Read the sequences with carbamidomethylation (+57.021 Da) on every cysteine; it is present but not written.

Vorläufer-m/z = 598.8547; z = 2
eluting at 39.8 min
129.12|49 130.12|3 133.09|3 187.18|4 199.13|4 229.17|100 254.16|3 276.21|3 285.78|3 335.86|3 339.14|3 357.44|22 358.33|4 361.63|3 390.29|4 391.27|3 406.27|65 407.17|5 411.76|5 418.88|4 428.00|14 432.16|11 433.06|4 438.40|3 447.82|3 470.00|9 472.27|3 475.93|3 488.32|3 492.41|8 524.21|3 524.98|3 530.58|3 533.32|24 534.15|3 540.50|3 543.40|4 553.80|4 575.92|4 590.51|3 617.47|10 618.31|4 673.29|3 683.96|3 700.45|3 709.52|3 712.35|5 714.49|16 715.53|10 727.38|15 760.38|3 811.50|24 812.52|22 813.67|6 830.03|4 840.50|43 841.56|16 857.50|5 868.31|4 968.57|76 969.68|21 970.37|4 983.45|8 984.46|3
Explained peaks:
129.12 → a1
229.17 → y2
357.44 → y3 or b3
470.00 → b4 or y4
533.32 → b10^2
727.38 → y7 or b7
840.50 → y8
841.56 → y8 13C
968.57 → b9
Suggested sequence: RAEIEAGLKPL, 0.95
Mods: none
Molecular formula: C53H93N15O16
Precursor mass error: +2.0 ppm
Explained intensity: 49%
Bond coverage: 3 of 10
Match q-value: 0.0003
Measured neutral mass: 1195.695 Da

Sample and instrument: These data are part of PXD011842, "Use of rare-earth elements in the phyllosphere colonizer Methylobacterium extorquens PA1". Sample origin: Methylorubrum extorquens PA1. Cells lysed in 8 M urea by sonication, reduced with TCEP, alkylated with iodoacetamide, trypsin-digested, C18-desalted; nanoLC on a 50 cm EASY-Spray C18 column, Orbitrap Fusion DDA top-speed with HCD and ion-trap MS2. The sample: strain: PA1; material: bacterial cells. Enzyme used for proteolysis: trypsin. Precursors were fragmented using HCD; instrument: Orbitrap Fusion. Expect fragment mass errors of up to 0.5 m/z.